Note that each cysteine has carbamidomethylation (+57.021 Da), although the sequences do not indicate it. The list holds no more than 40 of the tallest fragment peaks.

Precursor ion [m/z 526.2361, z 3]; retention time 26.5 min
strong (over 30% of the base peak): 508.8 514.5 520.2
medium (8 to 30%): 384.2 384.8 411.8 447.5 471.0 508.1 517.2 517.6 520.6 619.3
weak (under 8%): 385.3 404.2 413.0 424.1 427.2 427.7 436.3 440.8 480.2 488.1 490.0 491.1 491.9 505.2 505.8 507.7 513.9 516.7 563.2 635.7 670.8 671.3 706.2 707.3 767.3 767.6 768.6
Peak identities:
619.3	y6+
706.2	y7+ +S
514.5	b10-H2O++
471.0	b4+ or b9-H2O++
520.2	parent-H2O+++
707.3	y7+ M+1
Top hit: SMHDELGTSSQDAAK
How sure: high
Mods: none
Elemental formula: C62H101N19O27S
Cleavages seen: 2 of 14
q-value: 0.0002
Residues the ladder does not order: S1-T8, S10-K15

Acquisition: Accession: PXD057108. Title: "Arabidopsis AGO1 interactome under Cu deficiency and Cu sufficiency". Species of origin: Arabidopsis thaliana. Recorded for this sample: strain: Col-0; material: seedlings; time: 12 days growth; extract: Strep-Tactin affinity purification of TST-AGO1 complexes. Digestion: trypsin. Spectra from Orbitrap Fusion, fragmentation method CID. The fragment scans are low resolution (about ±0.5 m/z).